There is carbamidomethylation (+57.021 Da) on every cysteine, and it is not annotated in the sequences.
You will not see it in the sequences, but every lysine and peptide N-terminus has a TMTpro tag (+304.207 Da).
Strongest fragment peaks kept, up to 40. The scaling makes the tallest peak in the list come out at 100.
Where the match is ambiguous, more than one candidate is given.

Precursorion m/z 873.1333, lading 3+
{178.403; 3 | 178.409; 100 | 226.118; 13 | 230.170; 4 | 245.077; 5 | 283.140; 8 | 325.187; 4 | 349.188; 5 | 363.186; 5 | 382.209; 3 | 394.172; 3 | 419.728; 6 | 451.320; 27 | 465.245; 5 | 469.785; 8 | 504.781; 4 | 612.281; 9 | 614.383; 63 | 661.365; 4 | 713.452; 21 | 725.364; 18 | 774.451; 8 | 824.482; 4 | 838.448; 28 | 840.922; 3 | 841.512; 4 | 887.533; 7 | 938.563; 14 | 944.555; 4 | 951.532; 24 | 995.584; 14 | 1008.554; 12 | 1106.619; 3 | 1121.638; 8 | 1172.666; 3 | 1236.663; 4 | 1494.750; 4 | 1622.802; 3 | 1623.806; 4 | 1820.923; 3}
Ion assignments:
- 451.320: y1 +K
- 614.383: y2 +Y
- 713.452: y3 +V
- 841.512: y4 +Q
- 938.563: y5 +P
- 469.785: y5^2
- 995.584: y6 +G
- 465.245: b1 +C
- 612.281: b2 +M[Oxidation]
- 725.364: b3 +I
- 838.448: b4 +L
- 951.532: b5 +I
- 1008.554: b6 +G
- 1121.638: b7 +I
- 1236.663: b8 +D
- 1494.750: b10 +EE
- 1622.802: b11 +Q
- 824.482: y4-17
- 1106.619: y7-17
- 661.365: b3-64
- 774.451: b4-64
- 887.533: b5-64
- 944.555: b6-64
- 1172.666: b8-64
- 226.118: internal-PQ
- 245.077: internal-DE
- 283.140: internal-QGP
- 325.187: internal-PQV
- 382.209: internal-GPQV
- 1623.806: b11 isotope
Potential peptides:
- CM[Oxidation]ILIGIDEEQGPQVYK (99%)
Molecular formula: C103[13C]14H191N23[15N]4O35S2
Theoretical neutral mass: 2616.3788 Da
Error: -0.3 ppm
Bond coverage: 15 of 16
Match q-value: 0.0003
From protein: Proteasome subunit alpha type-6 (PSMA6, P60900)
Residues: 137-153
Taxon: Homo sapiens
Neutral mass: 2616.378 Da

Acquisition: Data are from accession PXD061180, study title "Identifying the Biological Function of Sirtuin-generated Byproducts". The sample was sourced from Homo sapiens. The sample: strain: HCT116; material: cell lysate; extract: soluble fraction after 48-58 °C heat gradient; multiplexed treatments: water control, O-acetyl-ADP-ribose, ADP-ribose, nicotinamide, NAD, AMP (1 mM each). The digest was prepared with trypsin. The instrument in this experiment was Orbitrap Fusion Lumos; ions were fragmented by HCD.